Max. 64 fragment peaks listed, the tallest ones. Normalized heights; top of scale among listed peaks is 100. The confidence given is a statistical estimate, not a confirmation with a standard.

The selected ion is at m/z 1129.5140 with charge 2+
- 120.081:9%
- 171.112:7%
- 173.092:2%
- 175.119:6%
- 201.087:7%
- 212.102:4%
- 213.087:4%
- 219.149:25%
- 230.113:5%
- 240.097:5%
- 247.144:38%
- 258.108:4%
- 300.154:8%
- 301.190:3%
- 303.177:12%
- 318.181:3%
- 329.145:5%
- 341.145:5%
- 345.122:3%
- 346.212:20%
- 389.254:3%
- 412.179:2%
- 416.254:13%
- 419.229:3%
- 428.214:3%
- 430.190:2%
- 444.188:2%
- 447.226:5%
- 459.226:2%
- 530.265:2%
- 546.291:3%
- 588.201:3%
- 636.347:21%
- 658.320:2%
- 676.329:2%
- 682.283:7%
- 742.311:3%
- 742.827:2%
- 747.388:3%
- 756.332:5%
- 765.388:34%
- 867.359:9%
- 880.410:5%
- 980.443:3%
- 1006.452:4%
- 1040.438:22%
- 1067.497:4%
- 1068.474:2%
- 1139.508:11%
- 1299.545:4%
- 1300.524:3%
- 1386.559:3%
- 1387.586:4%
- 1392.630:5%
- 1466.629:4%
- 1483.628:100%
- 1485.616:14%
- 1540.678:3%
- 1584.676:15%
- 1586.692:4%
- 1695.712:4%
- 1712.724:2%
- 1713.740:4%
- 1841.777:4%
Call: FVVAEQTPSC[+57.0215]VC[+57.0215]DEGYIGAR (0.99)
Formula: C96H148N26O33S2
Intensity explained: 77%
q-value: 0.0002
Marked peaks: y1 175.119, y3 303.177, y6 636.347, y7 765.388, y8 880.410, y9 1040.438, y10 1139.508, y11 1299.545, y12 1386.559, y13 1483.628, y13²⁺ 742.311, y14 1584.676, y15 1712.724, y16 1841.777, y18²⁺ 1006.452, b2 247.144, b3 346.212, b5 546.291, y15-NH3 1695.712, a2 219.149, internal VA 171.112, internal AE-CO 173.092, internal AE 201.087, internal QT-H2O 212.102, internal QT 230.113, internal EQ-H2O 240.097, internal EQ 258.108, internal VAE 300.154, internal AEQ 329.145, internal PSC[+57.0215] 345.122, internal VAEQ 428.214, internal AEQT 430.190, internal PSC[+57.0215]V 444.188, imm F 120.081, y15 13C 1713.740

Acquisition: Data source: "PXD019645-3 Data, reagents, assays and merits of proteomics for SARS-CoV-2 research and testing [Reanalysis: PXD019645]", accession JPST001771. The sample: material: cells. The proteins had been digested by trypsin. Data were collected on Orbitrap Fusion Lumos.